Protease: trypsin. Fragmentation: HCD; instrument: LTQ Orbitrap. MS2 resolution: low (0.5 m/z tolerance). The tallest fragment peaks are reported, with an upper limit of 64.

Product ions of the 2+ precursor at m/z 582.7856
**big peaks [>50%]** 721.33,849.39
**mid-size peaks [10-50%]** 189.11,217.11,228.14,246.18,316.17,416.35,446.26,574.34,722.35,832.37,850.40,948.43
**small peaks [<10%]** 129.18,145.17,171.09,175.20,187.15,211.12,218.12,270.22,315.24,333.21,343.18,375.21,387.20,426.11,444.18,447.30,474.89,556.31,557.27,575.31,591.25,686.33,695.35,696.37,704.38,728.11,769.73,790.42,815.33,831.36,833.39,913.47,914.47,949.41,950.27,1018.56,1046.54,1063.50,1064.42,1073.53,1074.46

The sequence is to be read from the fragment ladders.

The precursor ion (m/z 582.7856, charge 2+) has a neutral mass of 1163.557 Da.

y series, C-terminal end first, starting from the mass of water plus a proton (19.018):
y1 175.20: +156.18 = R
y2 246.18: +70.98 = A
y3 375.21: +129.03 = E
y4 446.26: +71.05 = A
y5 574.34: +128.08 = K/Q
y6 721.33: +146.99 = F
y7 849.39: +128.06 = K/Q
y8 948.43: +99.04 = V
y9 1063.50: +115.07 = D
Taking the last y ion from MH+ leaves 101.06 = T

The b-ion series, read from the N-terminus, with a start of 1.007 (one proton):
b2 217.11: +216.10 = a gap (could be D + T, or E + S, in either order)
b3 316.17: +99.06 = V
b4 444.18: +128.01 = K/Q
b5 591.25: +147.07 = F
b7 790.42: +199.17 = a gap (could be A + K/Q, in either order)
The gap from the last b ion to the whole peptide (MH+, less water) is 356.13, which corresponds to a stretch of undetermined residues

The peptide comes out as TDVQFQAEAR, calculated mass 1163.557 Da. The mass differences alone cannot distinguish K from Q.

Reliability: 99%
Marked peaks: y(1) 175.20, y(2) 246.18, y(3) 375.21, y(4) 446.26, y(5) 574.34, y(6) 721.33, y(7) 849.39, y(8) 948.43, y(8) 2+ 474.89, y(9) 1063.50, b(2) 217.11, b(3) 316.17, b(4) 444.18, b(5) 591.25, b(7) 790.42, y(2)-H2O 228.14, y(5)-H2O 556.31, y(5)-NH3 557.27, y(6)-NH3 704.38, y(7)-H2O 831.36, y(7)-NH3 832.37, y(9)-NH3 1046.54, b(4)-H2O 426.11, a(2) 189.11, y(7)-H2O 2+ or a(4) 416.35, y(4) isotope 447.30, y(5) isotope 575.31, y(6) isotope 722.35, y(7)-NH3 isotope 833.39, y(7) isotope 850.40, y(8) isotope 949.41, y(9) isotope 1064.42